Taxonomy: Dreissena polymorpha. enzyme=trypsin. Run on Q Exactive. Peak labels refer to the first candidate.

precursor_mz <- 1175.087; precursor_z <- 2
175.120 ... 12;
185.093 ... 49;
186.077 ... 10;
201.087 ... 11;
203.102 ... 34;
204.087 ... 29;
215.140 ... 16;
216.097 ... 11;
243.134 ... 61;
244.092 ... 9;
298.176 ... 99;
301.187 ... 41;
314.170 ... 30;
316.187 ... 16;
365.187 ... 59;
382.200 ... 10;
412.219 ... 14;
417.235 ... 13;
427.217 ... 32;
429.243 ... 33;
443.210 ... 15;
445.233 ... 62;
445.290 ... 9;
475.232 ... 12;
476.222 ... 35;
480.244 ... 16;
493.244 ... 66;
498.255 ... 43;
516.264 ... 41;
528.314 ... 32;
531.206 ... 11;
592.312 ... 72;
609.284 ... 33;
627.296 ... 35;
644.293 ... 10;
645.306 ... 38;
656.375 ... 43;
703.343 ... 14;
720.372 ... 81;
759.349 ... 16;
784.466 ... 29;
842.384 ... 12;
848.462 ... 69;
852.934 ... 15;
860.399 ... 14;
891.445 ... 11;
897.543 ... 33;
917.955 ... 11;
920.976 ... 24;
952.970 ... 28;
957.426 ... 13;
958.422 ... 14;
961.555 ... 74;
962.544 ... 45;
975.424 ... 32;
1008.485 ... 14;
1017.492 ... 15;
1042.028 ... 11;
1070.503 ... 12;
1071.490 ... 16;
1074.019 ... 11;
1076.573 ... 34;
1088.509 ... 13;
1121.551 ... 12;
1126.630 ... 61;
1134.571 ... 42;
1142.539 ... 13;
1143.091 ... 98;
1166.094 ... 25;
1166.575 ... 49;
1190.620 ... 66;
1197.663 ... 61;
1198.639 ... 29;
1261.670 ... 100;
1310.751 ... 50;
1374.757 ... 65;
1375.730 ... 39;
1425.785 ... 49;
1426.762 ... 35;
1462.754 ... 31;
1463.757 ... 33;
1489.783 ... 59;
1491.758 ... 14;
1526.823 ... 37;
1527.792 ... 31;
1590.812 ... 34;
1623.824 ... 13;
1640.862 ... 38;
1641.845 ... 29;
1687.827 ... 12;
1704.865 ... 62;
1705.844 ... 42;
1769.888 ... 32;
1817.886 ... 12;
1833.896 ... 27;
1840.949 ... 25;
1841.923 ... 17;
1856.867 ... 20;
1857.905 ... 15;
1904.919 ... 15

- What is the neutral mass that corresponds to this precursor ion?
  That works out to 2348.159 Da: (m/z − 1.00728) × 2.

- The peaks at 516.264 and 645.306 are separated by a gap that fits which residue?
  The step is 129.042; glutamate (E) has residue mass 129.043 and matches it.

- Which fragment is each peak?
  365.187 → y3 +M[+15.9949]AK
493.244 → y4 +Q
592.312 → y5 +V
720.372 → y6 +Q
848.462 → y7 +K
961.555 → y8 +L
1076.573 → y9 +D
1190.620 → y10 +N
1261.670 → y11 +A
1374.757 → y12 +L
1489.783 → y13 +D
1590.812 → y14 +T
1704.865 → y15 +N
852.934 → y15^2
1833.896 → y16 +E
1904.919 → y17 +A
952.970 → y17^2
1017.492 → y18^2 +E
1074.019 → y19^2 +L
203.102 → b2 +TT
316.187 → b3 +L
445.233 → b4 +E
516.264 → b5 +A
645.306 → b6 +E
759.349 → b7 +N
860.399 → b8 +T
975.424 → b9 +D
1088.509 → b10 +L
301.187 → y3-CH4SO
429.243 → y4-CH4SO
475.232 → y4-H2O
476.222 → y4-NH3
528.314 → y5-CH4SO
656.375 → y6-CH4SO
703.343 → y6-NH3
784.466 → y7-CH4SO
1197.663 → y11-CH4SO
1526.823 → y14-CH4SO
1640.862 → y15-CH4SO
1687.827 → y15-NH3
1840.949 → y17-CH4SO
920.976 → y17-CH4SO^2
1008.485 → y18-H2O^2
185.093 → b2-H2O
298.176 → b3-H2O
427.217 → b4-H2O
498.255 → b5-H2O
627.296 → b6-H2O
842.384 → b8-H2O
957.426 → b9-H2O
1070.503 → b10-H2O
1071.490 → b10-NH3
417.235 → a4
1166.094 → parent-H2O^2
1166.575 → parent-NH3^2
201.087 → int(EA)
215.140 → int(TL)
216.097 → int(NT)
243.134 → int(LE)
244.092 → int(EN)
314.170 → int(LEA)
443.210 → int(LEAE)
958.422 → b9-H2O iso1

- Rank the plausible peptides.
  TTLEAENTDLANDLKQVQM[+15.9949]AK
Probability correct: 0.99
Competing matches: none

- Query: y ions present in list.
  y3, y4, y5, y6, y7, y8, y9, y10, y11, y12, y13, y14, y15, y16, y17, y18 and y19.